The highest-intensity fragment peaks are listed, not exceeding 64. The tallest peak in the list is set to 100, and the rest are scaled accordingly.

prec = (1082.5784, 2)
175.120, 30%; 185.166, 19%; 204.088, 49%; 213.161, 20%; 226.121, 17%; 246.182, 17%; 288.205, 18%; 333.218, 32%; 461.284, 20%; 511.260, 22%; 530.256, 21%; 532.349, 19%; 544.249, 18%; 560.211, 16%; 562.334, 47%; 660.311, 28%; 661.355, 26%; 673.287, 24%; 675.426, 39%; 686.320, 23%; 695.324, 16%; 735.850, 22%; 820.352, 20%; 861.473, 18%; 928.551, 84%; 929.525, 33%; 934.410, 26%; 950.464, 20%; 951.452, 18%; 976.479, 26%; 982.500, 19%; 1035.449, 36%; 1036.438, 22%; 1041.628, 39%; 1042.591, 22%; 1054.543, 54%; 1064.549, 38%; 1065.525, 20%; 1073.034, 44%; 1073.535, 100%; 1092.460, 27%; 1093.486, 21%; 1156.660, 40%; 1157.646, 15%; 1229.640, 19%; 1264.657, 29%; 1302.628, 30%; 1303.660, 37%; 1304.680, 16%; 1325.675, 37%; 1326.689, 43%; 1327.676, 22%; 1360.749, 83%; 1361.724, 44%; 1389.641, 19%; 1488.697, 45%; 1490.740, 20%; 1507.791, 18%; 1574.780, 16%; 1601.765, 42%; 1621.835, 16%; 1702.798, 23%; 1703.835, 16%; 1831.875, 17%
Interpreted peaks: 185.166 a2, 213.161 b2, 532.349 y5, 928.551 y9, 976.479 y18(2+), 1041.628 y10, 1156.660 y11, 1360.749 y13, 1507.791 y14, 1621.835 y15, 1703.835 b16
Shortlist:
- LVSQDNFGFDLPAVEAATK[Methyl]K: 35%
Neutral mass: 2163.142 Da

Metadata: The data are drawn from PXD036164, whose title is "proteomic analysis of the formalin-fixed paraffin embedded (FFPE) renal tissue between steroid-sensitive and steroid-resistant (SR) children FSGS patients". Biological source: Homo sapiens. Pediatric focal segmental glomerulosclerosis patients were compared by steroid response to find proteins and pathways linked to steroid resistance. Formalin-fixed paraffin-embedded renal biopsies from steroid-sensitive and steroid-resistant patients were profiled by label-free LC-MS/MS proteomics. Sample details: material: kidney biopsy, formalin-fixed paraffin-embedded; clinical group: focal segmental glomerulosclerosis (children). The proteins had been digested by trypsin. Precursors were fragmented using HCD; instrument: Q Exactive HF.